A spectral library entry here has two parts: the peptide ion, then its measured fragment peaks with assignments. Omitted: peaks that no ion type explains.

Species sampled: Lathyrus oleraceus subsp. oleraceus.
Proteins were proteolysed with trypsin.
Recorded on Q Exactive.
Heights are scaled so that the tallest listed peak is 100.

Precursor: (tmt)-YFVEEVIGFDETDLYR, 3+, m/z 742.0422
112.087, 2 R-NH3 immonium | 120.081, 37 F immonium | 136.076, 11 Y immonium | 158.093, 4 y1-NH3 |
171.113, 3 int. IG | 175.119, 23 y1 | 177.103, 13 int. GF-CO | 201.124, 4 int. VE-CO |
205.097, 5 int. GF | 217.082, 5 int. TD | 229.118, 4 int. VE | 230.170, 26 tag ion |
235.108, 2 int. FD-CO | 241.082, 3 int. EE-H2O | 245.077, 8 int. DE | 247.145, 2 int. FV |
249.160, 3 int. LY-CO | 259.093, 4 int. EE | 263.102, 3 int. FD | 277.155, 3 int. LY |
320.124, 3 int. GFD | 321.156, 9 y2-NH3 | 328.114, 5 int. DET-H2O | 330.167, 2 int. TDL |
338.183, 7 y2 | 346.125, 5 int. DET | 365.238, 8 a1 | 393.234, 34 b1 |
434.241, 2 y3-NH3 | 451.267, 32 y3 | 512.308, 8 a2 | 540.302, 55 b2 |
549.266, 3 y4-NH3 | 566.294, 7 y4 | 611.376, 5 a3 | 639.370, 41 b3 |
667.341, 9 y5 | 740.417, 8 a4 | 768.414, 78 b4 | 778.375, 6 y6-H2O |
796.384, 24 y6 | 869.461, 29 a5 | 897.456, 100 b5 | 911.409, 19 y7 |
968.530, 8 a6 | 996.524, 19 b6 | 1058.478, 7 y8 | 1115.504, 31 y9
Match confidence: 99%

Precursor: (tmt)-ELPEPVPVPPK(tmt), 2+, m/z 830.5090
169.133, 14 int. PV-CO | 197.128, 13 int. PV | 199.108, 3 int. PE-CO | 227.103, 11 int. PE |
230.170, 64 tag ion | 294.182, 5 int. PVP | 324.155, 8 int. PEP | 331.218, 23 a1 |
340.186, 2 int. LPE | 359.212, 80 b1 | 376.275, 66 y1 | 393.249, 2 int. PVPV |
423.223, 5 int. PEPV | 444.302, 16 a2 | 472.297, 48 b2 | 473.329, 32 y2 |
520.278, 2 int. PEPVP | 552.370, 5 y3-H2O | 570.381, 100 y3 | 669.451, 2 y4 |
670.396, 8 a4 | 698.391, 37 b4 | 766.503, 8 y5 | 795.441, 6 b5 |
866.517, 16 a6 | 894.514, 22 b6 | 991.570, 3 b7 | 1062.642, 3 a8 |
1090.637, 5 b8
Match confidence: 99%

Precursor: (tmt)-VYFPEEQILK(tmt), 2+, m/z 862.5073
120.081, 7 F immonium | 136.076, 4 Y immonium | 230.170, 100 tag ion | 301.244, 37 a1 |
329.238, 56 b1 | 338.136, 2 int. PEE-H2O | 356.145, 10 int. PEE | 358.265, 4 y1-H2O |
369.141, 2 int. EEQ-H2O | 371.192, 1 int. EQI | 376.276, 34 y1 | 387.151, 1 int. EEQ |
464.307, 13 a2 | 484.204, 15 int. PEEQ | 489.360, 25 y2 | 492.302, 56 b2 |
597.288, 5 int. PEEQI | 602.444, 8 y3 | 611.376, 19 a3 | 639.371, 28 b3 |
710.372, 2 int. PEEQIL | 712.493, 2 y4-H2O | 713.478, 2 y4-NH3 | 730.503, 6 y4 |
837.470, 3 a5 | 859.544, 5 y5 | 865.464, 8 b5 | 994.514, 8 b6 |
1085.643, 21 y7 | 1122.565, 8 b7 | 1232.710, 4 y8 | 1235.647, 3 b8 |
1395.775, 8 y9 | 1724.007, 12 parent
Match confidence: 99%

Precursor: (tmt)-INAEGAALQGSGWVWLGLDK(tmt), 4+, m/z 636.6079
143.118, 7 int. LG-CO | 157.133, 4 int. AL-CO | 159.092, 100 W immonium | 171.113, 4 int. LG |
185.129, 2 int. AL | 186.087, 4 int. NA | 216.113, 5 int. GW-CO | 230.170, 43 tag ion |
242.150, 6 int. LQ | 244.108, 9 int. GW | 258.109, 2 int. AEG | 258.160, 5 int. WV-CO |
272.175, 7 int. WL-CO | 286.154, 6 int. WV | 300.170, 3 int. WL | 313.188, 2 int. ALQ |
315.259, 6 a1 | 330.141, 1 int. QGSG | 331.139, 5 int. SGW | 343.176, 2 int. GWV |
343.254, 12 b1 | 357.191, 2 int. WLG | 376.275, 69 y1 | 388.161, 4 int. GSGW |
457.297, 15 b2 | 491.302, 45 y2 | 500.339, 7 a3 | 528.334, 18 b3 |
604.386, 14 y3 | 629.381, 5 a4 | 657.376, 28 b4 | 661.407, 85 y4 |
714.398, 89 b5 | 757.439, 18 a6 | 767.422, 2 b6-H2O | 774.492, 20 y5 |
785.435, 88 b6 | 828.476, 8 a7 | 838.464, 2 b7-H2O | 856.472, 94 b7 |
941.558, 2 a8 | 960.572, 12 y6 | 969.556, 26 b8 | 1059.640, 3 y7 |
1097.614, 6 b9 | 1280.683, 3 b12-H2O | 1298.690, 10 b12 | 1484.764, 4 b13
Match confidence: 99%

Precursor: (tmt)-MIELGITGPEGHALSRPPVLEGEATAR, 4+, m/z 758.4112
110.072, 20 H immonium | 112.087, 4 R-NH3 immonium | 155.082, 6 int. GP | 158.092, 5 y1-NH3 |
167.091, 7 int. GH-CO | 175.119, 20 y1 | 181.108, 2 int. HA-CO | 187.072, 2 int. EG |
195.087, 11 int. GH | 197.128, 4 int. PV | 209.103, 6 int. HA | 215.139, 3 int. IT |
229.128, 3 y2-NH3 | 230.170, 26 tag ion | 243.134, 3 int. IE | 246.156, 3 y2 |
254.149, 3 int. GIT-H2O | 266.124, 7 int. GHA | 272.160, 2 int. GIT | 284.123, 7 int. GPE |
294.179, 3 int. PPV | 333.215, 7 a1 | 351.211, 3 int. RPP | 361.211, 24 b1 |
418.241, 11 y4 | 421.184, 2 int. PEGH | 428.262, 4 int. ALSR | 446.300, 6 a2 |
474.295, 21 b2 | 492.221, 2 int. PEGHA | 536.308, 2 int. PPVLE | 575.343, 9 a3 |
603.337, 64 b3 | 604.304, 14 y6 | 688.425, 5 a4 | 716.421, 30 b4 |
733.342, 7 y7 | 755.431, 3 b5-H2O | 773.443, 100 b5 | 846.432, 9 y8 |
858.532, 7 a6 | 886.528, 14 b6 | 945.497, 4 y9 | 987.577, 6 b7 |
1042.549, 5 y10 | 1044.599, 7 b8 | 1122.587, 3 y11-NH3 | 1139.607, 52 y11 |
1295.703, 5 y12 | 1365.711, 7 y13-NH3 | 1382.738, 13 y13 | 1478.796, 3 y14-NH3 |
1495.821, 25 y14 | 1566.859, 55 y15 | 1703.917, 23 y16 | 1760.939, 35 y17 |
1871.969, 6 y18-H2O | 1889.986, 11 y18 | 1987.039, 25 y19 | 2026.035, 3 y20-H2O |
2044.055, 22 y20 | 2128.083, 3 y21-NH3 | 2145.104, 18 y21
Match confidence: 99%